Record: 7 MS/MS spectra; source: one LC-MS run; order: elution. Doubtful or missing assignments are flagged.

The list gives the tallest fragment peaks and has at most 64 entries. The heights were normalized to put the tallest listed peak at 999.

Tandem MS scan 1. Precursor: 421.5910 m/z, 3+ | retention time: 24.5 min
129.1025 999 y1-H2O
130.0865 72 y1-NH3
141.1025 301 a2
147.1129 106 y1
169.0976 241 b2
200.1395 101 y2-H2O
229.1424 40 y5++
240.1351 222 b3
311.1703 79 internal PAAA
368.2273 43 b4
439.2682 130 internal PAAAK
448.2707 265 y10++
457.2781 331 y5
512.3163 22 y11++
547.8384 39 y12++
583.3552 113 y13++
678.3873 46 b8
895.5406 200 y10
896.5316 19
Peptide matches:
1. PAAKPAAAKPAAAK (probable)
Mods: none; Cleavages seen: 7 of 13

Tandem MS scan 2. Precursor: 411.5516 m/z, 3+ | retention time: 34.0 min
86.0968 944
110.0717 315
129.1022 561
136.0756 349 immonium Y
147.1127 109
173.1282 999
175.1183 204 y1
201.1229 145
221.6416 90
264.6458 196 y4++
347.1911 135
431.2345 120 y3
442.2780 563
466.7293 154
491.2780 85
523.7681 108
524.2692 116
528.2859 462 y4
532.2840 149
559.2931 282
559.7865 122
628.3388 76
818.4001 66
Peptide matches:
1. KNTPYTPQQR (favoured)

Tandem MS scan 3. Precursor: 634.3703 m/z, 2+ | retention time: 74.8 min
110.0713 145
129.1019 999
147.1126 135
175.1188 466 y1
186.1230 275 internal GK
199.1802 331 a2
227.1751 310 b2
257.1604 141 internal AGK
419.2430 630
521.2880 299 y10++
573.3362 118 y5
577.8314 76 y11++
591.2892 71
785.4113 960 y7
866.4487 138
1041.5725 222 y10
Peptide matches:
1. LLAGKPDEGVIR (probable)
Mods: none; Cleavages seen: 5 of 11; From protein: Chemotaxis protein CheA (PP_1492, Q88MS6)

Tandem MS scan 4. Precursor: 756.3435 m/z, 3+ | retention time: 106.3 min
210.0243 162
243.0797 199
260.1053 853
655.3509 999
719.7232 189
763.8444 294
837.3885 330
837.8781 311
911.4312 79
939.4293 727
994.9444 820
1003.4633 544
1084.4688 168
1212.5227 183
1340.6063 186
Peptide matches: none found

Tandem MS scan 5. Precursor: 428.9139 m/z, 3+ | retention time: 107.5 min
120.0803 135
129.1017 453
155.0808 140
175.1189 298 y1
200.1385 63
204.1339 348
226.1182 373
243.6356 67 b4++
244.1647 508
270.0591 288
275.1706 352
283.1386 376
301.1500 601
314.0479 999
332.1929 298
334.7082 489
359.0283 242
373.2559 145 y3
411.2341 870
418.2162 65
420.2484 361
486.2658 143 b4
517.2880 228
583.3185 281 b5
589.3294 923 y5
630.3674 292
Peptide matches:
1. LTRDPLSEVVR (uncertain)
2. LTRDPISEVVR (uncertain)
Leucine and isoleucine cannot be told apart here.

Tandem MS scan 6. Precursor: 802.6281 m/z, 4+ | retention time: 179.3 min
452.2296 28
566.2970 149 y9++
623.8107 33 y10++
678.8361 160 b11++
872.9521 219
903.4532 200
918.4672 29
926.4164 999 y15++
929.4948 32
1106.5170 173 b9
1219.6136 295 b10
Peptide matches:
1. VREIGVYC[+57.0215]ELHPFDMDDEAIREFNPR (uncertain)

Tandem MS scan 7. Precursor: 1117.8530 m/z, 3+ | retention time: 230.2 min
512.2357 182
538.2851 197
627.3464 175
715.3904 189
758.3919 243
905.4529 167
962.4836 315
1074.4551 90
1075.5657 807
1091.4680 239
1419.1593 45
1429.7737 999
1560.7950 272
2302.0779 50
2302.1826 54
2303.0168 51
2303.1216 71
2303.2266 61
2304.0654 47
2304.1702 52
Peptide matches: not identified

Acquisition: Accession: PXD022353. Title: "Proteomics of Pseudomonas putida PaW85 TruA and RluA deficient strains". Organism(s): Pseudomonas putida KT2440. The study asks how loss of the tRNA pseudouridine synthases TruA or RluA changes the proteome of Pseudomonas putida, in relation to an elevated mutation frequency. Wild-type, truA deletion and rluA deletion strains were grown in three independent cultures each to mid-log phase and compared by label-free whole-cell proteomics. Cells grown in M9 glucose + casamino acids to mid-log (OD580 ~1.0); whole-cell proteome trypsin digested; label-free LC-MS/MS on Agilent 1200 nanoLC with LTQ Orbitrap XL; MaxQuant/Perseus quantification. The sample: strain: PaW85 (KT2440 isogenic); material: whole cells; genotype: wild type; medium: M9 glucose + casamino acids; time: mid-log phase. The digest was prepared with trypsin. MS instrument: LTQ Orbitrap XL.